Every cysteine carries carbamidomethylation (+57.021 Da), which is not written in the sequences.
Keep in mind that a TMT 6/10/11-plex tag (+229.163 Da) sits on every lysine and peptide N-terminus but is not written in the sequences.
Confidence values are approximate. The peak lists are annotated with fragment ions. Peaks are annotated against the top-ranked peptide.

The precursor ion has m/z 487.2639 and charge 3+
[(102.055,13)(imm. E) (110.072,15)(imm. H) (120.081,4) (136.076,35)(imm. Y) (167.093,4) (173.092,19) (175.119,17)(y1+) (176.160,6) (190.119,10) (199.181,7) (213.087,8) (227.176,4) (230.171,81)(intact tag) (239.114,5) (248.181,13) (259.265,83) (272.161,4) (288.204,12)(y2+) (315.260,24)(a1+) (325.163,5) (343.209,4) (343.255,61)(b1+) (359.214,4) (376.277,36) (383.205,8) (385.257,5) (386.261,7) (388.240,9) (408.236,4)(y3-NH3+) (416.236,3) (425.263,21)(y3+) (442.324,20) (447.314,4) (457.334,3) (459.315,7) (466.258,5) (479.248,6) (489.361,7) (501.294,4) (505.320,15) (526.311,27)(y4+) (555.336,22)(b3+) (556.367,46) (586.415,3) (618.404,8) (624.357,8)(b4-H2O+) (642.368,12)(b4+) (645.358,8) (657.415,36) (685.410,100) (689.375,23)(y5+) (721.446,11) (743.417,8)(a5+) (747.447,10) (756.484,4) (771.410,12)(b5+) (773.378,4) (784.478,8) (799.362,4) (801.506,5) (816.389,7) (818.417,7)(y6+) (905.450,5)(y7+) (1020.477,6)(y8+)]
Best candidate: IPDSEYTHIR - 0.99
Modifications: only the fixed ones; Cleavages seen: 9 of 9; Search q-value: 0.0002; Protein match: Flavohemoprotein (hmp, P49852); Location: 197-206; Neutral mass: 1458.770 Da; Order not shown by the fragments: none

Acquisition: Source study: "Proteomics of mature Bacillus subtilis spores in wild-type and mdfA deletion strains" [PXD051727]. The origin of the sample is Bacillus subtilis PY79. Conditions of this sample: strain: PY79; material: mature spores; extract: high pH reversed-phase peptide fraction; fraction: 2. Protease for the digest: trypsin. Instrument used: Orbitrap Fusion.